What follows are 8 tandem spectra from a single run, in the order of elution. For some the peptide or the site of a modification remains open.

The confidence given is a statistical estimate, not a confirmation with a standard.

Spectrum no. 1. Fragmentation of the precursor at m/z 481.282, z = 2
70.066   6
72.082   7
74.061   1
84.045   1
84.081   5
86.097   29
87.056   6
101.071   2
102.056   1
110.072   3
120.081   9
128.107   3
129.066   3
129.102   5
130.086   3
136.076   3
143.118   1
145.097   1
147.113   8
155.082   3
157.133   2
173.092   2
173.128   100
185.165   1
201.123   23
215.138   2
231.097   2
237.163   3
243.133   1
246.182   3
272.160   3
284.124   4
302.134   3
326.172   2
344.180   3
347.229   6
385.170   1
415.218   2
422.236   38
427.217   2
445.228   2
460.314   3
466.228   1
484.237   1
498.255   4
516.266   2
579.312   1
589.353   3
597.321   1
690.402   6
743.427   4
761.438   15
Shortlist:
* SLATELTVK - 99%
Peak assignments:
y1	147.113
y2	246.182
y3	347.229
y4	460.314
y5	589.353
y6	690.402
y7	761.438
b2	201.123
b3	272.160
y1-H2O	129.102
y1-NH3	130.086
y7-H2O	743.427
b5-H2O	484.237
b6-H2O	597.321
a2	173.128
AT-CO internal	145.097
AT-H2O internal	155.082
AT internal	173.092
LT internal	215.138
TE internal	231.097
EL internal	243.133
ATE-H2O internal	284.124
ATE internal	302.134
TEL-H2O internal	326.172
TEL internal	344.180
LATE internal	415.218
TELT internal	445.228
immonium V	72.082
immonium T	74.061
immonium E-H2O	84.045
immonium K-NH3	84.081
immonium L/I	86.097
immonium E	102.056

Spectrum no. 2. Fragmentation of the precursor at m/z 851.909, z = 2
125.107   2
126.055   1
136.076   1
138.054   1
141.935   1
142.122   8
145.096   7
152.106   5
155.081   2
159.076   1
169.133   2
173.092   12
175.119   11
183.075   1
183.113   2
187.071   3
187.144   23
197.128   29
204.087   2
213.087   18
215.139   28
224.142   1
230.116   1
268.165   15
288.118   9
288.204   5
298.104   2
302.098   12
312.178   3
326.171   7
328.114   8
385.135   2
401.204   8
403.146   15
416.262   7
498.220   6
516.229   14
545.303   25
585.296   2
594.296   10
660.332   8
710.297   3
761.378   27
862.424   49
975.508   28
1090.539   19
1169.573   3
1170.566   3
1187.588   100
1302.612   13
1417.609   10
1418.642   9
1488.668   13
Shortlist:
* LTADDPDLTTDEQLR - 99%
Peak assignments:
y1	175.119
y2	288.204
y3	416.262
y4	545.303
y5	660.332
y6	761.378
y7	862.424
y8	975.508
y9	1090.539
y10	1187.588
y10(2+)	594.296
y11	1302.612
y13	1488.668
b2	215.139
b4	401.204
b5	516.229
y10-H2O	1169.573
y10-NH3	1170.566
y10-H2O(2+)	585.296
b2-H2O	197.128
b3-H2O	268.165
b5-H2O	498.220
b7-H2O	710.297
a2	187.144
TA-CO internal	145.096
TA-H2O internal	155.081
AD-CO internal	159.076
TA internal	173.092
AD internal	187.071
DP internal	213.087
TAD internal	288.118
ADD internal	302.098
PDL internal	326.171
DDP internal	328.114
TADD internal	403.146

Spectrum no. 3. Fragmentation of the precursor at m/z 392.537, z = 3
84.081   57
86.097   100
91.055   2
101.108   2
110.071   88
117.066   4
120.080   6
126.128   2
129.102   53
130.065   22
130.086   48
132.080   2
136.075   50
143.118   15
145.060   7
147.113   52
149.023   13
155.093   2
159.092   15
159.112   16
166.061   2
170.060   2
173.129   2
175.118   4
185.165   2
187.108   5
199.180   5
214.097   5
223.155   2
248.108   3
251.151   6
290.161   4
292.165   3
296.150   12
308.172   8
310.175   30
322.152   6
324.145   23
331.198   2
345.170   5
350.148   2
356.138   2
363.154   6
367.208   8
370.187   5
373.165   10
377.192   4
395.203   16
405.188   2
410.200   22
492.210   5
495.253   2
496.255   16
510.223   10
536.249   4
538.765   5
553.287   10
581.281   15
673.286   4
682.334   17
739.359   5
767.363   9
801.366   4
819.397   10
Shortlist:
* VSGIHWWYK - 99%
Peak assignments:
y1	147.113
y2	310.175
y3	496.255
y4	682.334
y5	819.397
y5(2+)	410.200
y7(2+)	495.253
y8(2+)	538.765
b2	187.108
y1-H2O	129.102
y1-NH3	130.086
y2-H2O	292.165
a2	159.112
SG-CO internal	117.066
SG internal	145.060
IH-CO internal	223.155
IH internal	251.151
HW-CO internal	296.150
GIH internal	308.172
WY-CO internal	322.152
HW internal	324.145
WW-CO internal	345.170
WY internal	350.148
WW internal	373.165
SGIH internal	395.203
HWW internal	510.223
HWWY internal	673.286
immonium K-NH3	84.081
immonium L/I	86.097
immonium K	101.108
immonium H	110.071
immonium Y	136.075
immonium W	159.092

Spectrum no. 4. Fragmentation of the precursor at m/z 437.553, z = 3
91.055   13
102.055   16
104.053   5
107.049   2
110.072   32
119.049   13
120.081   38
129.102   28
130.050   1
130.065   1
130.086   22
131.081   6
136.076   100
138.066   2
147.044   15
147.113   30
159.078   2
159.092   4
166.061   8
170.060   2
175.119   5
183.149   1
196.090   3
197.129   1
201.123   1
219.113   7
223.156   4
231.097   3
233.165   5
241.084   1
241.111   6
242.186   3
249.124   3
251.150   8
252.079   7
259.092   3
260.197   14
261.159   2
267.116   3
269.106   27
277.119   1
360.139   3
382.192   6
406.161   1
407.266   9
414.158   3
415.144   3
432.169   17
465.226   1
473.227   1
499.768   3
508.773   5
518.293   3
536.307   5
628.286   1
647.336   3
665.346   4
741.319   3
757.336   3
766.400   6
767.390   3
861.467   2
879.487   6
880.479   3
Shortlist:
* YMHLTEEFLK - 99%
Peak assignments:
y1	147.113
y2	260.197
y3	407.266
y4	536.307
y5	665.346
y6	766.400
y7	879.487
y8(2+)	508.773
b3	432.169
y1-H2O	129.102
y1-NH3	130.086
y2-H2O	242.186
y4-H2O	518.293
y5-H2O	647.336
y7-H2O	861.467
y8-H2O(2+)	499.768
b3-H2O	414.158
b5-H2O	628.286
b6-H2O	757.336
a2	267.116
HL-CO internal	223.156
TE internal	231.097
FL-CO internal	233.165
EE-H2O internal	241.084
MH-CO internal	241.111
EF-CO internal	249.124
HL internal	251.150
EE internal	259.092
FL internal	261.159
MH internal	269.106
EF internal	277.119
TEE internal	360.139
MHL internal	382.192
EEF internal	406.161
LTEE internal	473.227
immonium E	102.055
immonium M	104.053
immonium H	110.072
immonium F	120.081
immonium Y	136.076

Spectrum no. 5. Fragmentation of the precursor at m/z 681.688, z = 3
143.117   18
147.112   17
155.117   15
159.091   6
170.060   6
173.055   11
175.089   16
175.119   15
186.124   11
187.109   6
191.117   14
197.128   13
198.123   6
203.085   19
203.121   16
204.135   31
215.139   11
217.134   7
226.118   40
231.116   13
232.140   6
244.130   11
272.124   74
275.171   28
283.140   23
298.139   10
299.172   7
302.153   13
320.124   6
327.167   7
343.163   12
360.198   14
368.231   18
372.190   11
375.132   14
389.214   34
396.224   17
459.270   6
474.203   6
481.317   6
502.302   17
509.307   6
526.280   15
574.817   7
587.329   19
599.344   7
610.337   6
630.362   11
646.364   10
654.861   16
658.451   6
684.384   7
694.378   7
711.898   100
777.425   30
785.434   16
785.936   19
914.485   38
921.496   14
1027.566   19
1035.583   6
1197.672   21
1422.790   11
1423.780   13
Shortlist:
* GDVMAFPQGLLHFQINAGK - 99%
Peak assignments:
y1	147.112
y2	204.135
y3	275.171
y4	389.214
y5	502.302
y6	630.362
y7	777.425
y8	914.485
y9	1027.566
y11	1197.672
y11(2+)	599.344
y13	1422.790
y13(2+)	711.898
y14(2+)	785.434
b2	173.055
b3	272.124
b5	474.203
y2-H2O	186.124
y2-NH3	187.109
y4-NH3	372.190
y12-NH3(2+)	654.861
a3	244.130
MA-CO internal	175.089
PQ-CO internal	198.123
MA internal	203.085
VM-CO internal	203.121
PQ internal	226.118
VM internal	231.116
PQG internal	283.140
QGL internal	299.172
VMA internal	302.153
PQGL internal	396.224
PQGLL internal	509.307
LHFQ internal	526.280
PQGLLH internal	646.364
y14(2+)+i	785.936

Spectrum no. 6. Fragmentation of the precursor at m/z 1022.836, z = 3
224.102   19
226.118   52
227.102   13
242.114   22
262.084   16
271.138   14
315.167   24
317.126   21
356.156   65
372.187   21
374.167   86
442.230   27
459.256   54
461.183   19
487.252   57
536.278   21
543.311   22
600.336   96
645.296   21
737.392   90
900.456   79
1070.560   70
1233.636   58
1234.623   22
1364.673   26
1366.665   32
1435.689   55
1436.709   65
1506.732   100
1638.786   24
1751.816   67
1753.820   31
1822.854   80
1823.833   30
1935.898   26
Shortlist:
* ATSNIC[Carbamidomethyl]TAQALLANMAAMYAVYHGPEGLK - 90%
Peak assignments:
y5	543.311
y6	600.336
y7	737.392
y8	900.456
y10	1070.560
y11	1233.636
y12	1364.673
y13	1435.689
y14	1506.732
y16	1751.816
y17	1822.854
b4	374.167
b5	487.252
b3-H2O	242.114
b4-H2O	356.156
a5	459.256
PE internal	227.102
C[Carbamidomethyl]T internal	262.084
AQA internal	271.138
SNI internal	315.167
ANM internal	317.126
TAQA internal	372.187
C[Carbamidomethyl]TAQ internal	461.183

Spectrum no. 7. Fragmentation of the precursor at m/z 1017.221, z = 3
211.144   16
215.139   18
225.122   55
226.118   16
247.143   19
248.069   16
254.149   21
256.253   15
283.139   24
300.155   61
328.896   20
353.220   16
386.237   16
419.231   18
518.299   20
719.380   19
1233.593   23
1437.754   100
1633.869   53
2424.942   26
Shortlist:
* TAVFVLSTLQQIDPVPGQVSALVLC[Carbamidomethyl]HTR - 60%
Peak assignments:
y13	1437.754
y13(2+)	719.380
y15	1633.869
b4	419.231
b5	518.299
b3-H2O	254.149
TL internal	215.139
VF internal	247.143
PGQ internal	283.139

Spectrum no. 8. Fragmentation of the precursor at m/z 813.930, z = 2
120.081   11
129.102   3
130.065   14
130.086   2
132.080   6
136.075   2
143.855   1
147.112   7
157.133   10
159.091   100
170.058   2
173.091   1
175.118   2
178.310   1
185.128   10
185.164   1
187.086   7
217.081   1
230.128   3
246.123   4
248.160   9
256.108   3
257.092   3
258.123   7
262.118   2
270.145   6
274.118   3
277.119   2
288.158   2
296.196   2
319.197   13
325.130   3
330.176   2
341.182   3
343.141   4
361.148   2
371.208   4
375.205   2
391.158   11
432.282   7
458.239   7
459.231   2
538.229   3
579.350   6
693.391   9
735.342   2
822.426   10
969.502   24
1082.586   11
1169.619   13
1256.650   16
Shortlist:
* LAWSSLFENFLATK - 99%
Peak assignments:
y1	147.112
y2	248.160
y3	319.197
y4	432.282
y5	579.350
y6	693.391
y7	822.426
y8	969.502
y9	1082.586
y10	1169.619
y11	1256.650
b2	185.128
b3	371.208
b4	458.239
y1-H2O	129.102
y1-NH3	130.086
a2	157.133
AT internal	173.091
AW-CO internal	230.128
WS-CO internal	246.123
WS-H2O internal	256.108
AW internal	258.123
NF internal	262.118
WS internal	274.118
FE internal	277.119
WSS-H2O internal	343.141
WSS internal	361.148
NFL internal	375.205
FEN internal	391.158
FENF internal	538.229
immonium F	120.081
immonium W	159.091

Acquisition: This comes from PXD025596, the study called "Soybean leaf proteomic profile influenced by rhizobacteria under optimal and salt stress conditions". The sample under study is from Glycine max. The protein sample was treated with trypsin for digestion. Note that the instrument was Q Exactive HF.